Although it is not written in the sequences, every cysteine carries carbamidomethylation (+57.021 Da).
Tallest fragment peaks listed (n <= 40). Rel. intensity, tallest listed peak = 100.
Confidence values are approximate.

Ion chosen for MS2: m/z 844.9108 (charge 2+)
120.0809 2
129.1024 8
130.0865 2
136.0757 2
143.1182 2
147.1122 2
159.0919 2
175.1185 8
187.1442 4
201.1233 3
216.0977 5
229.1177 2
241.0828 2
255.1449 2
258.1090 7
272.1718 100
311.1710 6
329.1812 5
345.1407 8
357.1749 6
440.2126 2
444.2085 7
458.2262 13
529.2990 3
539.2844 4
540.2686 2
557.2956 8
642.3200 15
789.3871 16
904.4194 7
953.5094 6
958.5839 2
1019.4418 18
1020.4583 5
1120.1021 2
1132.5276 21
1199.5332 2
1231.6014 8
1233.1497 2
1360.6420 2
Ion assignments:
immonium F: 120.0809
y1: 175.1185
b2: 201.1233
internal SQ: 216.0977
internal EV: 229.1177
y2-NH3: 255.1449
internal QE: 258.1090
y2: 272.1718
b3-H2O: 311.1710
b3: 329.1812
internal SQE: 345.1407
internal QEV: 357.1749
b4-H2O: 440.2126
internal SQEV: 444.2085
b4: 458.2262
a5: 529.2990
b5-H2O: 539.2844
b5-NH3: 540.2686
b5: 557.2956
y6: 642.3200
y7: 789.3871
y8: 904.4194
y9: 1019.4418
y10: 1132.5276
y11: 1231.6014
y12: 1360.6420
Leading candidate: LSQEVIDDFPASDPR
Est. probability: 99%
Elemental formula: C73H113N19O27
Matched intensity: 87%
Bonds covered: 10 of 14
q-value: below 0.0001
Taxon: Nematostella vectensis
Measured neutral mass: 1687.807 Da
Residues the ladder does not order: L1-S2, P10-D13

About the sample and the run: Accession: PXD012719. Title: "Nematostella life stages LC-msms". Material from Nematostella vectensis was analysed. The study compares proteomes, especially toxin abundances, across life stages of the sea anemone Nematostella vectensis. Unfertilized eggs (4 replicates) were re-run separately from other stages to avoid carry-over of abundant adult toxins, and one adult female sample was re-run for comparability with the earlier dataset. Enzyme used for proteolysis: trypsin. Spectra from Q Exactive, fragmentation method HCD.